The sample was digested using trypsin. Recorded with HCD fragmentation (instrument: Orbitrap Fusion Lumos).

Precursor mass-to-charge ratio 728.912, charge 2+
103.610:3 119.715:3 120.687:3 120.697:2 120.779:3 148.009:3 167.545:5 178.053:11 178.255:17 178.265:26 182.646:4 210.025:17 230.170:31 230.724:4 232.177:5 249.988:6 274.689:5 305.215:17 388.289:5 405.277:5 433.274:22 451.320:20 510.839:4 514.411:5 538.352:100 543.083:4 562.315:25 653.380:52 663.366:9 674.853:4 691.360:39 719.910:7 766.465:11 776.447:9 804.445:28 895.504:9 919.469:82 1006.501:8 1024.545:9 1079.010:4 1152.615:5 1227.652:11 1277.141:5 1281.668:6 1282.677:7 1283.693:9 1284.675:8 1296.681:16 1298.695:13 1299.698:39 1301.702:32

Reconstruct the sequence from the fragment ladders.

The precursor m/z of 728.912 at charge 2+ translates to a neutral mass of 1455.809 Da.

y series, read from the C-terminus, starting from water plus a proton (19.018):
y1 451.320: +432.302 = K(+304.21)
y2 538.352: +87.032 = S
y3 653.380: +115.028 = tentatively D
y4 766.465: +113.085 = L/I
y5 895.504: +129.039 = E
y6 1024.545: +129.041 = E
Remaining mass between the last y ion and MH+: 432.27 = Q with the terminal +304.21

b series (read from the N-terminus; start 1.007, a proton):
b1 433.274: +432.267 = Q with the terminal +304.21
b2 562.315: +129.041 = E
b3 691.360: +129.045 = E
b4 804.445: +113.085 = L/I
b5 919.469: +115.024 = tentatively D
b6 1006.501: +87.032 = S
Last b ion to whole peptide (MH+, less water): 432.31 = K(+304.21)

The steps fix [TMTpro]-QEEL[115.024]SK[TMTpro], where a mass stands for residues that they leave open. L is written for L/I.

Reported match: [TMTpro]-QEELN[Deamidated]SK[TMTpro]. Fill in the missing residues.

115.024 Da is N[Deamidated], whose residues add up to 115.027.
Total: 1455.807 Da calculated, 1455.809 Da from the precursor.

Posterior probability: 99%
Peak annotations: 451.32: y1+ | 538.35: y2+ | 653.38: y3+ | 766.47: y4+ | 895.50: y5+ | 1024.55: y6+ | 433.27: b1+ | 562.32: b2+ | 691.36: b3+ | 804.45: b4+ | 919.47: b5+ | 1006.50: b6+ | 405.28: a1+ | 663.37: a3+ | 776.45: a4+ | 719.91: prec-H2O++ | 305.22: whole tag